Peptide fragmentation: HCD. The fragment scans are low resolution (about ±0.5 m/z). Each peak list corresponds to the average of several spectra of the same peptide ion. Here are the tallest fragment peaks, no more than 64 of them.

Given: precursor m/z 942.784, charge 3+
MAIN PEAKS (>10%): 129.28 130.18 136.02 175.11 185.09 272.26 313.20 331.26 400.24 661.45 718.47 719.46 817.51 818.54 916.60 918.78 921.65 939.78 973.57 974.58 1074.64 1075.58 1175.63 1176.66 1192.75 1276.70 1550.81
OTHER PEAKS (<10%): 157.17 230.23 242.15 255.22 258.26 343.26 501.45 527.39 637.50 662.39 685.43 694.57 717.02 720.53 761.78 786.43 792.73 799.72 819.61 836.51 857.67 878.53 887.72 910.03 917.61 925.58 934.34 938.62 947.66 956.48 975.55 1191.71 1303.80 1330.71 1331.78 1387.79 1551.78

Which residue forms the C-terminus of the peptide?
Arginine [R].

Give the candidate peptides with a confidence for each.
TTQLTQYLHEDGYTTTGVVGC(cam)TQPR
Est. probability: 99%

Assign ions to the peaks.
[(136.02, "imm. Y"), (157.17, "y1-H2O"), (175.11, "y1"), (185.09, "b2-H2O"), (255.22, "y2-NH3"), (272.26, "y2"), (313.20, "b3-H2O"), (331.26, "b3"), (400.24, "y3"), (501.45, "y4"), (527.39, "b5-H2O"), (661.45, "y5"), (662.39, "y5 isotope"), (685.43, "b12-H2O++"), (694.57, "b12++"), (718.47, "y6"), (719.46, "y6 isotope"), (761.78, "y20+++"), (817.51, "y7"), (818.54, "y7 isotope"), (836.51, "b7"), (916.60, "y8"), (917.61, "y8 isotope"), (918.78, "b16-H2O++"), (921.65, "a8"), (939.78, "y17++"), (973.57, "y9"), (974.58, "y9 isotope"), (1074.64, "y10"), (1075.58, "y10 isotope"), (1175.63, "y11"), (1176.66, "y11 isotope"), (1276.70, "y12"), (1303.80, "y23-H2O++"), (1330.71, "b11"), (1387.79, "b12"), (1550.81, "b13"), (1551.78, "b13 isotope")]

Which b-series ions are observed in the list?
b3, b7, b11, b12 and b13.

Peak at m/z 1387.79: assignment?
m/z 1387.79 is due to b12, that is, the first 12 residues (TTQLTQYLHEDG), charge 1+.